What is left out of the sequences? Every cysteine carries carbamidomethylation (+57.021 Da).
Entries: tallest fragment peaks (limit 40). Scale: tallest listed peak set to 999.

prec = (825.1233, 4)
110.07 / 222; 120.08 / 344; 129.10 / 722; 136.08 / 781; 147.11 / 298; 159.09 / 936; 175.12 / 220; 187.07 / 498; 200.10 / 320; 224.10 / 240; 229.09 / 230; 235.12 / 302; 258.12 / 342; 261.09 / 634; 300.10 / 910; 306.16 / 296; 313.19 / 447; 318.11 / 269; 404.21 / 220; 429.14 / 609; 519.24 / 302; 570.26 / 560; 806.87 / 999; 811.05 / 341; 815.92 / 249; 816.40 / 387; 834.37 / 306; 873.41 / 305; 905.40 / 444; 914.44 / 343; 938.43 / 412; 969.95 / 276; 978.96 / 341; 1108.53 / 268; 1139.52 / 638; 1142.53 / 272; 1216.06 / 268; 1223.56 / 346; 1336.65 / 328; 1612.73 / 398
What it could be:
- EGMEYAWFNNVESKPGVGYPHAWEDQEK (99%)
Molecular formula: C149H205N37O47S | Theoretical neutral mass: 3296.4509 Da | Mass error: +4.0 ppm | Bonds covered: 14 of 27 | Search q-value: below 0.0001 | Observed mass: 3296.464 Da | Order not fixed by the main ion series: E1-G2, E4-W7, N9-V11, S13-K14, P15-V17, G18-Y19, P20-H21, W23-E24, Q26-E27
Peak annotations: 147.11 (y1+), 404.21 (y3+), 519.24 (y4+), 834.37 (y6+), 905.40 (y7+), 1139.52 (y9+), 570.26 (y9++), 1612.73 (y14+), 806.87 (y14++), 914.44 (y16++), 978.96 (y17++), 1142.53 (y20++), 1216.06 (y21++), 811.05 (y21+++), 187.07 (b2+), 318.11 (b3+), 969.95 (b17++), 129.10 (y1-H2O+), 300.10 (b3-H2O+), 429.14 (b4-H2O+), 1223.56 (b22-H2O++), 229.09 (int NN), 235.12 (int PH), 258.12 (int AW), 261.09 (int ME), 313.19 (int SKP), 110.07 (imm H), 120.08 (imm F), 136.08 (imm Y), 159.09 (imm W)

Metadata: The sample was digested using trypsin. The instrument in this experiment was Q Exactive; ions were fragmented by HCD.